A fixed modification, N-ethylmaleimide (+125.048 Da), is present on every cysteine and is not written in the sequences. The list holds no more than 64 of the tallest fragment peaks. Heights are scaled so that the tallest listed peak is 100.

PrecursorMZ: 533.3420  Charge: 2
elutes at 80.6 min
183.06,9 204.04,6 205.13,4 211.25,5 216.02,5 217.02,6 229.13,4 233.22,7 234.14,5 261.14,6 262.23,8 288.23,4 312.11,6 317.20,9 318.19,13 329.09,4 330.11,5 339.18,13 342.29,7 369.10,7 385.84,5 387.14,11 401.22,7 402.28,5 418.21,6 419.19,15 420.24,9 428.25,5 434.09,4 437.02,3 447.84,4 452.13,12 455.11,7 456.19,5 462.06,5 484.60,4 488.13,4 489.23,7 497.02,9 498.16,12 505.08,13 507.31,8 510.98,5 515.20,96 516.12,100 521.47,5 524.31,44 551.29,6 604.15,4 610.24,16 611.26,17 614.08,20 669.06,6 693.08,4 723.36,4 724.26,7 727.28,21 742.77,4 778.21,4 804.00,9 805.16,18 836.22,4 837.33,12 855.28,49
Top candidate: PIQLVNILR (80%); alternatively PILQVINIR (20%)
Precursor neutral mass: 1064.669 Da
Ions assigned under the best match: y4+ 515.20 | y7+ 855.28 | prec-H2O++ 524.31 | y6+ 727.28 | y5+ 614.08 | b3+ 339.18 | y4-NH3+ 498.16 | b4+ 452.13 | a2+ 183.06 | y3+ 401.22 | b5+ 551.29 | y2+ 288.23 | b4-H2O+ 434.09 | b7+ 778.21

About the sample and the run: Proteins were digested with trypsin. Mass spectrometer: Orbitrap Fusion Lumos. Fragmentation method: CID. The fragment scans are low resolution (about ±0.5 m/z).